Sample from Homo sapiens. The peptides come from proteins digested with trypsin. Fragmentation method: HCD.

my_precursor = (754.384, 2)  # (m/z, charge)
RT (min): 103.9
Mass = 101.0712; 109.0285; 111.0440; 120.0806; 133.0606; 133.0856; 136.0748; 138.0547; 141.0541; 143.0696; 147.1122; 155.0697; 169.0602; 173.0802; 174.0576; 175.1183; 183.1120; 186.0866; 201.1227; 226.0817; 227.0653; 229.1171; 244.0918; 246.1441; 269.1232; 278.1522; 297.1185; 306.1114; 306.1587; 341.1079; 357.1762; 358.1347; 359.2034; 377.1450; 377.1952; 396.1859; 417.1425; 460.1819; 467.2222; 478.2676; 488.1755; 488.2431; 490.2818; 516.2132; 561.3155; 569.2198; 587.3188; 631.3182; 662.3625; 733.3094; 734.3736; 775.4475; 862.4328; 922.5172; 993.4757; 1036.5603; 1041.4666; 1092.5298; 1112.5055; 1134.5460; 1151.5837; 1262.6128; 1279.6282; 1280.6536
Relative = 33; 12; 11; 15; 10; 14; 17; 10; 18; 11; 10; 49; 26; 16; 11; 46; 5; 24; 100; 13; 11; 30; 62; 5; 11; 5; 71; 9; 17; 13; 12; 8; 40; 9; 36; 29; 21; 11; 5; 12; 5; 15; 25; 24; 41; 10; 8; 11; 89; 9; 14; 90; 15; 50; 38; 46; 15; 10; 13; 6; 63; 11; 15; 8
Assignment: DLQDNFLTALAMR (secure)
Monoisotopic mass: 1506.7501 Da
Share of listed intensity explained: 54%
Bond coverage: 11 of 12
Protein: Cilia- and flagella-associated protein 299 (CFAP299, Q6V702)
Organism: Homo sapiens
Measured neutral mass: 1506.753 Da
Stretches of unproven order: D1-L2
Annotated peaks: Imm-Q at 101.0712, Imm-F at 120.0806, y1 at 175.1183, a2 at 201.1227, b2 at 229.1171, int QD at 244.0918, y2 at 306.1587, b3 at 357.1762, int QDN at 358.1347, int DNF at 377.1450, y3 at 377.1952, y4 at 490.2818, y5 at 561.3155, b5-NH3 at 569.2198, y11-H2O++ at 631.3182, y6 at 662.3625, b6 at 733.3094, y7 at 775.4475, y8 at 922.5172, y9 at 1036.5603, y10 at 1151.5837, y11-NH3 at 1262.6128